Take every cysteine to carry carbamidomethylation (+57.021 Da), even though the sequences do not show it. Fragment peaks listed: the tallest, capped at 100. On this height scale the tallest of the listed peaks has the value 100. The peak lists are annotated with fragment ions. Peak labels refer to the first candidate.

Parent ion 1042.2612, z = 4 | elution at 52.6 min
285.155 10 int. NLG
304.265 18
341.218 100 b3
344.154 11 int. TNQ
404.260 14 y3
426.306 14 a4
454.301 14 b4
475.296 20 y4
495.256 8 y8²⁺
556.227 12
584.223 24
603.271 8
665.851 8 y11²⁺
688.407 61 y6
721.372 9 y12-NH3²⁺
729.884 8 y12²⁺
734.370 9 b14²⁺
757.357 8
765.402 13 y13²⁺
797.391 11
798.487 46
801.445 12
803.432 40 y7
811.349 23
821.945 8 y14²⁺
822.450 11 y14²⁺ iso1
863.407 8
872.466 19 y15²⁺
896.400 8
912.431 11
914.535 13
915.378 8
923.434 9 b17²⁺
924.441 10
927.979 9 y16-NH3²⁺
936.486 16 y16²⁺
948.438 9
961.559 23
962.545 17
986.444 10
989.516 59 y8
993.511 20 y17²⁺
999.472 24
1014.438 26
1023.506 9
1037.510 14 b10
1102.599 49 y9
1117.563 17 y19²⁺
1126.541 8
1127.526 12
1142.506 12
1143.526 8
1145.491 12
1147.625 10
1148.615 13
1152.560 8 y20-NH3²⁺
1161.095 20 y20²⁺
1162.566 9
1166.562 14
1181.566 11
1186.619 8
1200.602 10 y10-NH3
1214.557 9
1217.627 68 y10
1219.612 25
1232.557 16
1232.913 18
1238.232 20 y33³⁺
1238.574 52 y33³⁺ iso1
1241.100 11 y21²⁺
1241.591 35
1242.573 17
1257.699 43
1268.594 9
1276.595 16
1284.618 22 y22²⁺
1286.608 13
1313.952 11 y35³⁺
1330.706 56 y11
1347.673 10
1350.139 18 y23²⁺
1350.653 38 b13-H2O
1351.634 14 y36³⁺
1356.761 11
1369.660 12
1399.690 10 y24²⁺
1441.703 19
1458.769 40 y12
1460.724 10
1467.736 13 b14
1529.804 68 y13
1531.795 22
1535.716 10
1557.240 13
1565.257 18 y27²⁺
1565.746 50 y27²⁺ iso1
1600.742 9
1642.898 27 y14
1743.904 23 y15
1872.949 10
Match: LLNLGCATGHPSFVMSCSFTNQTLAQLDLWDNVATKR
Confidence: very high
Molecular formula: C181H285N51O56S3
Mass error: -0.6 ppm
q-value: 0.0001
Precursor neutral mass: 4165.016 Da
Order taken from the database: G5-H10, P11-F13, F19-T20, N32-V33, T35-R37

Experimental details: Sample: Toxoplasma gondii GT1. The enzyme used for digestion was trypsin. The mass spectrometer was Q Exactive.